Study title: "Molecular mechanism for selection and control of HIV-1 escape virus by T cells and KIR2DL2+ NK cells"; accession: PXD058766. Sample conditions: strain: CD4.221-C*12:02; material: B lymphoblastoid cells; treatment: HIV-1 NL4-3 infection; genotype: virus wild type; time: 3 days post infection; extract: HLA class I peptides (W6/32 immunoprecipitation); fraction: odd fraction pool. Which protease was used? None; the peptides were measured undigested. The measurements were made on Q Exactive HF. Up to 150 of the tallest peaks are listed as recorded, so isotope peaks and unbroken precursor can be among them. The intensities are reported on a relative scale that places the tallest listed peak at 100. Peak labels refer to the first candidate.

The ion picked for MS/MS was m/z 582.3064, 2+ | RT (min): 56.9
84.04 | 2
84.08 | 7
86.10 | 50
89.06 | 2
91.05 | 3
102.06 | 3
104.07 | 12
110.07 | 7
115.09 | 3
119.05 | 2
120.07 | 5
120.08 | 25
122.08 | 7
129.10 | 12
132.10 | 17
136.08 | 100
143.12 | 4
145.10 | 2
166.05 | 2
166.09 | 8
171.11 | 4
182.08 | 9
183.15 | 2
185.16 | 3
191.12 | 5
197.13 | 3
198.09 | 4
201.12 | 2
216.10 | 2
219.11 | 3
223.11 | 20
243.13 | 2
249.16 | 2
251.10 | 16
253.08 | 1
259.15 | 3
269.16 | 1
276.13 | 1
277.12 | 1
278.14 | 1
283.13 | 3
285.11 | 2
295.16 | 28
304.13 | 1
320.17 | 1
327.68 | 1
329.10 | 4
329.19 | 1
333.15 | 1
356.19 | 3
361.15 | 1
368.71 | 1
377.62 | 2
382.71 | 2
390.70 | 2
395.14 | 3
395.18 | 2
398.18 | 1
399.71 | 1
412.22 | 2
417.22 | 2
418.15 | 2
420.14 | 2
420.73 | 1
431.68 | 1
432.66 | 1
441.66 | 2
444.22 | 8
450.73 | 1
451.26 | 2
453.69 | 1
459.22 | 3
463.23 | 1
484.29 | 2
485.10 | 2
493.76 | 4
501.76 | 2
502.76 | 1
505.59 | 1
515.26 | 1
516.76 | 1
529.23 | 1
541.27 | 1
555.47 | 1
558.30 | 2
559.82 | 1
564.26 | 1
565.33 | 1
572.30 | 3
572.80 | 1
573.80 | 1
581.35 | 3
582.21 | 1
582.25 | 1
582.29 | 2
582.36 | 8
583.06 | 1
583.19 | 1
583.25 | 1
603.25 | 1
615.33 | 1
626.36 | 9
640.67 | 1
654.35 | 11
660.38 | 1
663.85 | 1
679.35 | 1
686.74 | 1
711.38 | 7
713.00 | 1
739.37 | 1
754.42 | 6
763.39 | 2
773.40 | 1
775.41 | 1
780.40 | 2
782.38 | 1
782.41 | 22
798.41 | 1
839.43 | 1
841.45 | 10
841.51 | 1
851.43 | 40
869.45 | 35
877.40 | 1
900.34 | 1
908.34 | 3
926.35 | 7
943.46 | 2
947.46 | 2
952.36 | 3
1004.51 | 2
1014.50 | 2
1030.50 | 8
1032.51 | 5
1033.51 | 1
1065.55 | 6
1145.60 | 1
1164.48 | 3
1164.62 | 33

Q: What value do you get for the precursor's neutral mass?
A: 1162.598 Da, from (m/z − 1.00728) × 2.

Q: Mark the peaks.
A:
- y1 +L, 132.10
- y2 +Y, 295.16
- b3 +TAR, 329.19
- b4 +D, 444.22
- b5 +P, 541.27
- b6 +L, 654.35
- b6++, 327.68
- b7 +G, 711.38
- b7++, 356.19
- b8 +A, 782.41
- b9 +S, 869.45
- b10 +Y, 1032.51
- b10++, 516.76
- b8-H2O++, 382.71
- b9-H2O, 851.43
- b10-H2O, 1014.50
- a2, 145.10
- a6, 626.36
- a8, 754.42
- a9, 841.45
- a10, 1004.51
- int LG-CO, 143.12
- int LG, 171.11
- int GAS-H2O, 198.09
- int GAS, 216.10
- int SY-CO, 223.11
- int SY, 251.10
- Imm-L/I, 86.10
- Imm-Y, 136.08
- b10 13C, 1033.51

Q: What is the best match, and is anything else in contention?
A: TARDPLGASYL
Confidence: 99%
Alternative assignments: none close
Apparently also in the isolation window: FAGDDAPRAVF (2+, m/z 583.29): y1 166.09, b2 219.11, b3 276.13, y6 660.38, y7 775.41, y9 947.46